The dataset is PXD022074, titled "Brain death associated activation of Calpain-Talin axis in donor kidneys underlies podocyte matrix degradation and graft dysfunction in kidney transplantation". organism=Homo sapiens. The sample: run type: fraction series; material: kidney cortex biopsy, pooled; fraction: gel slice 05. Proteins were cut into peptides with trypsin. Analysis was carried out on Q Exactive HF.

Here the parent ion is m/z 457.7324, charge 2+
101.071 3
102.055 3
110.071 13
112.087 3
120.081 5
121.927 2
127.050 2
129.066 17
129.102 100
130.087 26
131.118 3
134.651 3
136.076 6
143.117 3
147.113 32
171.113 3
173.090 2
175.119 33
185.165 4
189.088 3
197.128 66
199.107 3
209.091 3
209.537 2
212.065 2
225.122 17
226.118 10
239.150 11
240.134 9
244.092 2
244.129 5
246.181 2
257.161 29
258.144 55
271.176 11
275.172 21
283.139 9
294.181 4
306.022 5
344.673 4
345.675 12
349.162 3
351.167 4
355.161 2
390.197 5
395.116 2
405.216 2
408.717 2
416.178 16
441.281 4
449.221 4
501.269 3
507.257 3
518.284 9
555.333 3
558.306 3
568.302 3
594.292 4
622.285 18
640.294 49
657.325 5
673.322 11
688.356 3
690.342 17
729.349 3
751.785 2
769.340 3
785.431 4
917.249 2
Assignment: [Gln->pyro-Glu]-QIGDKDQK
Estimated confidence: confident
Modified residues: cyclisation to pyroglutamate on the N-terminus; Elemental formula: C38H63N11O15; Monoisotopic mass: 913.4505 Da; Error: -0.3 ppm; Share of listed intensity explained: 68%; Cleavages seen: 4 of 7; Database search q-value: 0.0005; Taxon: Homo sapiens
Ions assigned:
101.07  Q immonium
129.10  y1-18
130.09  y1-17
143.12  int(IG-28)
147.11  y1
171.11  int(IG)
197.13  a2
225.12  b2
244.09  int(DQ)
244.13  int(DK)
257.16  y2-18
258.14  y2-17
275.17  y2
345.68  y6(2+)
390.20  y3
416.18  int(GDKD)
449.22  precursor-17(2+)
501.27  y4-17
507.26  b5-18
622.29  b6-18
640.29  b6
673.32  y6-17
690.34  y6